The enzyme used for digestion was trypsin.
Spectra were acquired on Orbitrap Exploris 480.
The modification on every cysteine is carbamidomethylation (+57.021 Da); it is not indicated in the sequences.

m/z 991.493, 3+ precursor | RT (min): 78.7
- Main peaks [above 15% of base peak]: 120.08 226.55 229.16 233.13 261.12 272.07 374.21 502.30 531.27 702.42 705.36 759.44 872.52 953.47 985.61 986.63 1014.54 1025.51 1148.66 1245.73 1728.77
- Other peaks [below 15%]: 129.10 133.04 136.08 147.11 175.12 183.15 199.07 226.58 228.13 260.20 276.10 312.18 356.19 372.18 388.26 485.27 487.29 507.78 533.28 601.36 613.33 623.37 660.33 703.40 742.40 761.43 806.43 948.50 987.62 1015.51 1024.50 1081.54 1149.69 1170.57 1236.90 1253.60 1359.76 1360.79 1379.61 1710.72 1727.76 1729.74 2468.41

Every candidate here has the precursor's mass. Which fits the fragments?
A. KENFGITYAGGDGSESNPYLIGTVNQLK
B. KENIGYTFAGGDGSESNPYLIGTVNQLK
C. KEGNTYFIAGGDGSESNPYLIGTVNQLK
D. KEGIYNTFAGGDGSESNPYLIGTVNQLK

KENIGYTFAGGDGSESNPYLIGTVNQLK, labeled B. Matching the b and y ions to the spectrum gives 19 for A, 21 for B, 18 for C and 19 for D.

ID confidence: 0.99
Interpreted peaks:
- 120.08: immonium F
- 129.10: y1-H2O
- 136.08: immonium Y
- 147.11: y1
- 228.13: NI internal
- 233.13: PY-CO internal
- 260.20: y2
- 261.12: PY internal
- 356.19: NQL internal
- 372.18: b3
- 374.21: PYL internal
- 388.26: y3
- 485.27: b4
- 487.29: PYLI internal
- 502.30: y4
- 601.36: y5
- 623.37: y11^2
- 702.42: y6
- 705.36: b6
- 742.40: y7-NH3
- 759.44: y7
- 872.52: y8
- 953.47: b8
- 985.61: y9
- 1024.50: b9
- 1025.51: b9 13C
- 1081.54: b10
- 1148.66: y10
- 1245.73: y11
- 1253.60: b12
- 1359.76: y12
- 1379.61: b14-H2O
- 1710.72: b17-NH3
- 1727.76: b17